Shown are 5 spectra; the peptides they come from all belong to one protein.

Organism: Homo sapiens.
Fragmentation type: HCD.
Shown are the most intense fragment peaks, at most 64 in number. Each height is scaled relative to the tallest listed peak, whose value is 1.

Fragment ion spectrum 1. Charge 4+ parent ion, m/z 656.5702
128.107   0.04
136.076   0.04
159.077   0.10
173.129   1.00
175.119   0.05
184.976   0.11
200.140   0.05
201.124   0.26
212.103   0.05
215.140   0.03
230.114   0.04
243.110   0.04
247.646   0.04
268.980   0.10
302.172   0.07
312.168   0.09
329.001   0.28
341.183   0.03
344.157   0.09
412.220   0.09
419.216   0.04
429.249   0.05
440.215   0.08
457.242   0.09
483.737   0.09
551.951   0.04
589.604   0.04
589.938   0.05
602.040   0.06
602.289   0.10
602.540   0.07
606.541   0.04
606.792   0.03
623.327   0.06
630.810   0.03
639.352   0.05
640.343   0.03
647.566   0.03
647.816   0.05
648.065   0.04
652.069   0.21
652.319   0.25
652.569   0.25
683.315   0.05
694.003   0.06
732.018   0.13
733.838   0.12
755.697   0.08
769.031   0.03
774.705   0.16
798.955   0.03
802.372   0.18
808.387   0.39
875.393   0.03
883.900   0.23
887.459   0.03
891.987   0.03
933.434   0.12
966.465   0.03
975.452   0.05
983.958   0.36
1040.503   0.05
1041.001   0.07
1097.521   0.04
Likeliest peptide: SLTGANITVYHTFHDEVDEYRR, secure
Peak identities:
175.119: y1
247.646: y3++
623.327: y4
312.168: y4++
419.216: y6++
966.465: y7
483.737: y7++
683.315: y10++
733.838: y11++
802.372: y12++
883.900: y13++
589.604: y13+++
933.434: y14++
983.958: y15++
1040.503: y16++
694.003: y16+++
1097.521: y17++
732.018: y17+++
755.697: y18+++
774.705: y19+++
808.387: y20+++
606.541: y20++++
201.124: b2
302.172: b3
875.393: y13-NH3++
975.452: y15-NH3++
341.183: b4-H2O
412.220: b5-H2O
639.352: b7-H2O
173.129: a2
652.069: parent-H2O++++
652.319: parent-NH3++++
159.077: internal TG
212.103: internal TGA-H2O
215.140: internal LT
230.114: internal TGA
243.110: internal GAN
344.157: internal TGAN
136.076: imm(Y)
589.938: y13+++ isotope
606.792: y20++++ isotope
652.569: parent-NH3++++ isotope
1041.001: y16++ isotope

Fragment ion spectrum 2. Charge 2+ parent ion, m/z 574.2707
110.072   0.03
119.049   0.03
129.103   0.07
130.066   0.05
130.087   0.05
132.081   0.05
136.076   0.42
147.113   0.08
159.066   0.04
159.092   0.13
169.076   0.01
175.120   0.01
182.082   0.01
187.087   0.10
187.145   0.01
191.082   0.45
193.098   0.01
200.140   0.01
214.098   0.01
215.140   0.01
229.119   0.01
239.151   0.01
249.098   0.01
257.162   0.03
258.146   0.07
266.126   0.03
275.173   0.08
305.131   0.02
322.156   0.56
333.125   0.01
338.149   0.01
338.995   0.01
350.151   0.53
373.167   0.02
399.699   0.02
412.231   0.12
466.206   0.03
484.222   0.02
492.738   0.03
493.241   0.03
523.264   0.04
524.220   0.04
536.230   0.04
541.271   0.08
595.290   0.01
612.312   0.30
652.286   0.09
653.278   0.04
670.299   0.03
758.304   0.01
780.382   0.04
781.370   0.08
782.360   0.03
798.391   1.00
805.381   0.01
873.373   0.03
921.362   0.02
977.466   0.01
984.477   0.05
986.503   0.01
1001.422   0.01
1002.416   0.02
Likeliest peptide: YWWAEHQK, secure
Peak identities:
147.113: y1
275.173: y2
412.231: y3
541.271: y4
612.312: y5
798.391: y6
399.699: y6++
984.477: y7
492.738: y7++
350.151: b2
536.230: b3
873.373: b6
1001.422: b7
129.103: y1-H2O
130.087: y1-NH3
257.162: y2-H2O
258.146: y2-NH3
523.264: y4-H2O
595.290: y5-NH3
780.382: y6-H2O
781.370: y6-NH3
484.222: y7-NH3++
322.156: a2
266.126: internal HQ
338.149: internal AEH
373.167: internal WW
466.206: internal AEHQ
110.072: imm(H)
136.076: imm(Y)
159.092: imm(W)
493.241: y7++ isotope

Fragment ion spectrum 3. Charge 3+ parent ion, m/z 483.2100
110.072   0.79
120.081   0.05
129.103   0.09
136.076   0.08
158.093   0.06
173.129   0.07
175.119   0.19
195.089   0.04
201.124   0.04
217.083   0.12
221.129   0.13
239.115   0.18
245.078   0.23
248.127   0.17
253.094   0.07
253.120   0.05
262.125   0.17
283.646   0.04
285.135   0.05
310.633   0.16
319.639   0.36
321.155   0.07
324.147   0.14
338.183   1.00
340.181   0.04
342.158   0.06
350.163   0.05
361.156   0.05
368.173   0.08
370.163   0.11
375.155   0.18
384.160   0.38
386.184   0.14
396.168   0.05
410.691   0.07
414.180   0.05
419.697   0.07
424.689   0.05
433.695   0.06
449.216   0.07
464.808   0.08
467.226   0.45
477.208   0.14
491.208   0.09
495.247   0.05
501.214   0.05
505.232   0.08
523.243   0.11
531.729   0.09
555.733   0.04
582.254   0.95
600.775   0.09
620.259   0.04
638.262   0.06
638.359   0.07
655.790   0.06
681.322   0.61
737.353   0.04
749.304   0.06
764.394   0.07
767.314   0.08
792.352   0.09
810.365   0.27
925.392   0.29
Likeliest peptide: HTFHDEVDEYR, probable
Peak identities:
175.119: y1
338.183: y2
467.226: y3
582.254: y4
681.322: y5
810.365: y6
925.392: y7
531.729: y8++
655.790: y10++
239.115: b2
386.184: b3
523.243: b4
262.125: b4++
319.639: b5++
767.314: b6
384.160: b6++
433.695: b7++
491.208: b8++
555.733: b9++
158.093: y1-NH3
321.155: y2-NH3
449.216: y3-H2O
792.352: y6-H2O
368.173: b3-H2O
505.232: b4-H2O
253.120: b4-H2O++
620.259: b5-H2O
310.633: b5-H2O++
749.304: b6-H2O
375.155: b6-H2O++
424.689: b7-H2O++
495.247: a4
477.208: parent-H2O+++
217.083: internal DE-CO
245.078: internal DE
253.094: internal HD
285.135: internal FH
501.214: internal TFHD
110.072: imm(H)
120.081: imm(F)
136.076: imm(Y)

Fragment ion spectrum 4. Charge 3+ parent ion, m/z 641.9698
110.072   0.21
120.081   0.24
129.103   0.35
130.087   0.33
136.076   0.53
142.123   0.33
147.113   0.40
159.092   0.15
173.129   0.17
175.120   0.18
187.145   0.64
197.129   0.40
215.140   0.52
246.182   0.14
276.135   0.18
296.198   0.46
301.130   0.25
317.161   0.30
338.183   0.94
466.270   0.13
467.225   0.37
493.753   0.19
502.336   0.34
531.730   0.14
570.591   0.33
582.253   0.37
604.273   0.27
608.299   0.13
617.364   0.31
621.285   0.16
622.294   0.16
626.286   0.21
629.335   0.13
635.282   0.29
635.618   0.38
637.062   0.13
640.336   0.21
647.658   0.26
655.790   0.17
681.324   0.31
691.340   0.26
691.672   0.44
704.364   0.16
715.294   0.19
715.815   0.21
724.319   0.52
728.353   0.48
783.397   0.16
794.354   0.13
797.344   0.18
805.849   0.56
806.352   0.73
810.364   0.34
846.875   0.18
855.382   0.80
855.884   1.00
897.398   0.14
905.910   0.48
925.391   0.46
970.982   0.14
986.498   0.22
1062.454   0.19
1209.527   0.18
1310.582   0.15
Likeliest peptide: ITVYHTFHDEVDEYR, secure
Peak identities:
175.120: y1
338.183: y2
467.225: y3
582.253: y4
681.324: y5
810.364: y6
925.391: y7
1062.454: y8
531.730: y8++
1209.527: y9
1310.582: y10
655.790: y10++
724.319: y11++
805.849: y12++
855.382: y13++
570.591: y13+++
905.910: y14++
604.273: y14+++
215.140: b2
622.294: b10++
797.344: y12-NH3++
846.875: y13-NH3++
897.398: y14-NH3++
197.129: b2-H2O
296.198: b3-H2O
187.145: a2
301.130: internal YH
110.072: imm(H)
120.081: imm(F)
136.076: imm(Y)
806.352: y12++ isotope
855.884: y13++ isotope

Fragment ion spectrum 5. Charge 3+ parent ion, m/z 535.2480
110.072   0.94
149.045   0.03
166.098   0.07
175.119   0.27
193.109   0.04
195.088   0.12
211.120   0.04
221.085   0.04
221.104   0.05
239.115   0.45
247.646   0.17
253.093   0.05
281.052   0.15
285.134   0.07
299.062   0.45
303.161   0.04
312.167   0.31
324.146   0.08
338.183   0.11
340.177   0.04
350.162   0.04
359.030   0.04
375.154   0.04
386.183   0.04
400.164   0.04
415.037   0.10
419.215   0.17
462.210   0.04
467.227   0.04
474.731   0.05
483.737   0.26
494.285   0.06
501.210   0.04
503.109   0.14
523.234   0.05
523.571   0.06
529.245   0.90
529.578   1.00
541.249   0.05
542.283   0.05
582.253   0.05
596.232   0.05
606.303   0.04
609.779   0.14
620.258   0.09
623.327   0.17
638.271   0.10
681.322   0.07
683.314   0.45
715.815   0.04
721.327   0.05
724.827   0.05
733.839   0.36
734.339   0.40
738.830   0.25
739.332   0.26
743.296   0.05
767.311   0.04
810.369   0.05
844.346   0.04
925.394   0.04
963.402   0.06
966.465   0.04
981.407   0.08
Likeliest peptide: HTFHDEVDEYRR, secure
Peak identities:
175.119: y1
494.285: y3
247.646: y3++
623.327: y4
312.167: y4++
419.215: y6++
966.465: y7
483.737: y7++
541.249: y8++
609.779: y9++
683.314: y10++
733.839: y11++
239.115: b2
386.183: b3
638.271: b5
767.311: b6
981.407: b8
606.303: y4-NH3
303.161: y4-H2O++
721.327: y5-NH3
474.731: y7-H2O++
724.827: y11-H2O++
221.104: b2-H2O
620.258: b5-H2O
375.154: b6-H2O++
963.402: b8-H2O
211.120: a2
529.245: parent-H2O+++
253.093: internal HD
285.134: internal FH
400.164: internal FHD
501.210: internal TFHD
110.072: imm(H)
529.578: parent-H2O+++ isotope
734.339: y11++ isotope

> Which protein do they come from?
DNA-dependent metalloprotease SPRTN (SPRTN, Q9H040).

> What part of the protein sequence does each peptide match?
SLTGANITVYHTFHDEVDEYRR (143-164), ITVYHTFHDEVDEYR (149-163), HTFHDEVDEYR (153-163), HTFHDEVDEYRR (153-164), YWWAEHQK (196-203).

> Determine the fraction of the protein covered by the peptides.
Coverage 6% (30/489 residues).